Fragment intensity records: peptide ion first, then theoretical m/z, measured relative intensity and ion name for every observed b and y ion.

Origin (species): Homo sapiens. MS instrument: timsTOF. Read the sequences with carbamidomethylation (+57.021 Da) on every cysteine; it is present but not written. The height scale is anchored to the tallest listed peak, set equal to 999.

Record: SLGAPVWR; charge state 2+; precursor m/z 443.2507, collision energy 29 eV
361.1983(819) y2;
426.2347(390) b5;
460.2667(270) y3;
557.3195(390) y4;
628.3566(443) y5;
685.3780(999) y6

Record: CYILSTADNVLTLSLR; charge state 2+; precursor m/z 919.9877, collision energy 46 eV
324.1013(999) b2;
375.2350(285) y3;
437.1853(746) b3;
488.3191(357) y4;
550.2694(533) b4;
589.3668(538) y5;
637.3014(269) b5;
702.4509(132) y6;
738.3491(154) b6;
801.5193(49) y7;
809.3862(555) b7;
915.5622(291) y8;
1030.5891(467) y9;
1038.4561(307) b9;
1101.6262(362) y10;
1137.5245(269) b10;
1202.6740(527) y11;
1289.7059(60) y12;
1351.6562(209) b12;
1402.7900(132) y13;
1464.7402(252) b13

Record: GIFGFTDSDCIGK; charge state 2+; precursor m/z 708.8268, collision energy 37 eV
317.2183(168) y3;
318.1812(111) b3;
375.2027(299) b4;
477.2490(170) y4;
522.2711(126) b5;
592.2759(196) y5;
623.3188(147) b6;
679.3079(324) y6;
738.3457(101) b7;
794.3349(429) y7;
895.3826(999) y8;
1042.4509(190) y9;
1099.4724(336) y10;
1100.4353(99) b10;
1246.5409(159) y11

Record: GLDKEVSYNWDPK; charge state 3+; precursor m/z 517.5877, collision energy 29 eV
244.1656(630) y2;
272.1423(773) b5²⁺;
273.1396(643) y4²⁺;
286.1397(746) b3;
455.2087(520) y7²⁺;
543.2773(807) b5;
545.2719(999) y4;
569.2642(622) y9²⁺;
633.3117(280) y10²⁺;
642.3457(609) b6;
654.2988(547) b11²⁺;
659.3148(260) y5;
690.8251(800) y11²⁺;
729.3777(397) b7;
822.3781(424) y6;
892.4411(198) b8;
909.4101(376) y7;
1137.5211(68) y9

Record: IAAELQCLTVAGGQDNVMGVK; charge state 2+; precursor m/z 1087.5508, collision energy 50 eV
303.2027(340) y3;
385.2082(999) b4;
434.2432(418) y4;
498.2922(346) b5;
626.3508(359) b6;
647.3545(640) y6;
762.3815(411) y7;
899.4655(372) b8;
947.4615(294) y9;
1000.5132(313) b9;
1004.4830(346) y10;
1075.5200(372) y11;
1099.5817(261) b10;
1170.6188(418) b11;
1174.5885(137) y12;
1275.6361(464) y13;
1548.7509(65) y15

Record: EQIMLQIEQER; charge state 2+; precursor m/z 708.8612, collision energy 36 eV
371.1925(291) b3;
432.2201(457) y3;
502.2330(377) b4;
561.2627(126) y4;
674.3468(999) y5;
802.4053(370) y6;
915.4894(615) y7;
1046.5299(443) y8;
1159.6140(542) y9

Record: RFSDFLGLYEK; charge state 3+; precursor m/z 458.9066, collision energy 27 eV
391.2088(579) b3;
439.2187(701) y3;
506.2358(999) b4;
552.3028(605) y4;
609.3243(570) y5;
653.3042(307) b5;
722.4083(859) y6;
823.4097(105) b7;
936.4938(561) b8